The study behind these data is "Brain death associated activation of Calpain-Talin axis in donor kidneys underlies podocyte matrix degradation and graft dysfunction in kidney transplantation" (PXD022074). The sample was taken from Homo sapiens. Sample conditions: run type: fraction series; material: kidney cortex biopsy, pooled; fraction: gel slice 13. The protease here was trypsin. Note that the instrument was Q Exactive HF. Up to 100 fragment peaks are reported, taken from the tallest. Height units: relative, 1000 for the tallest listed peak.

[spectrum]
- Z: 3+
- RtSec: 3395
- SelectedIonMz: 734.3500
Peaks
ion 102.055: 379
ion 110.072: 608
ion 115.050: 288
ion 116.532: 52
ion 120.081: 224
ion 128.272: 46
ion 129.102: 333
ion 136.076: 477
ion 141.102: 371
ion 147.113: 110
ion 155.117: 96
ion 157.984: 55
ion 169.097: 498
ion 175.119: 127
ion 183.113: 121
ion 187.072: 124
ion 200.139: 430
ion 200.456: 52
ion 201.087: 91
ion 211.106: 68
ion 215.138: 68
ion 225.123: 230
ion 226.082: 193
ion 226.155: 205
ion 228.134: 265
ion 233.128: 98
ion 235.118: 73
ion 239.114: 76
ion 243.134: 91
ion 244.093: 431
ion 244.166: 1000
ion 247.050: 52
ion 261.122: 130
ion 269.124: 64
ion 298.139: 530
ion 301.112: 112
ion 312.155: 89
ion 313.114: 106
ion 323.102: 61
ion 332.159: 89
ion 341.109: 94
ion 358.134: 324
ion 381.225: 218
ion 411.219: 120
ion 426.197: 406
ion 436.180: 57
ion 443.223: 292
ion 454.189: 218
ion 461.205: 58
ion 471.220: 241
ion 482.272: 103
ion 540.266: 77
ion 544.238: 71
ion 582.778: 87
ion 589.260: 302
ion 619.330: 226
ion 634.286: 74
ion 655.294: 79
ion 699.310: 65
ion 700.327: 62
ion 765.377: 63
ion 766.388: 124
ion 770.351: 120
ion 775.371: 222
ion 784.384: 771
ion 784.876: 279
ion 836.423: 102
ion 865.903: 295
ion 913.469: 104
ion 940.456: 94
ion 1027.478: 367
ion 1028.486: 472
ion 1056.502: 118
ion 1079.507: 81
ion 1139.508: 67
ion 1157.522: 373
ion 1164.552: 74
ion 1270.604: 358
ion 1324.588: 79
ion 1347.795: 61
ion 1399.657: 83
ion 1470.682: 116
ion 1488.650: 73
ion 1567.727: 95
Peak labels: 102.06 is Imm-E, 110.07 is Imm-H, 115.05 is b2, 120.08 is Imm-F, 129.10 is y1-18, 136.08 is Imm-Y, 141.10 is PA-28 internal, 147.11 is y1, 169.10 is PA internal, 187.07 is GE internal, 200.14 is NI-28 internal, 201.09 is AE internal, 215.14 is EL-28 internal, 225.12 is EL-18 internal, 226.08 is b3-18, 226.16 is y2-18, 228.13 is NI internal, 233.13 is y4-17^2+, 235.12 is HP internal, 239.11 is HT internal, 243.13 is EL internal, 244.09 is b3, 244.17 is y2, 261.12 is YP internal, 298.14 is PAE internal, 301.11 is GEN internal, 332.16 is YPA internal, 341.11 is b4-17, 358.13 is b4, 381.23 is y3, 443.22 is a5, 454.19 is b5-17, 461.21 is YPAE internal, 471.22 is b5, 482.27 is y4, 540.27 is PAELE internal, 619.33 is y5, 634.29 is b6, 655.29 is PAELED internal, 700.33 is y11^2+, 766.39 is y6, 775.37 is y13-18^2+, 784.38 is y13^2+, 865.90 is y14^2+, 913.47 is y7, 1027.48 is b10-17, 1028.49 is y8, 1139.51 is y9-18, 1157.52 is y9, 1270.60 is y10, 1399.66 is y11, 1470.68 is y12, 1567.73 is y13
ID: GGENIYPAELEDFFHTHPK
Certainty: firm, 99%
Modifications: none
Elemental formula: C101H141N25O31
Monoisotopic mass: 2200.0225 Da
Precursor mass error: +2.6 ppm
Share of listed intensity explained: 80%
Cleavages seen: 17 of 18
From protein: Medium-chain acyl-CoA ligase ACSF2, mitochondrial (ACSF2, Q96CM8)
Neutral mass: 2200.028 Da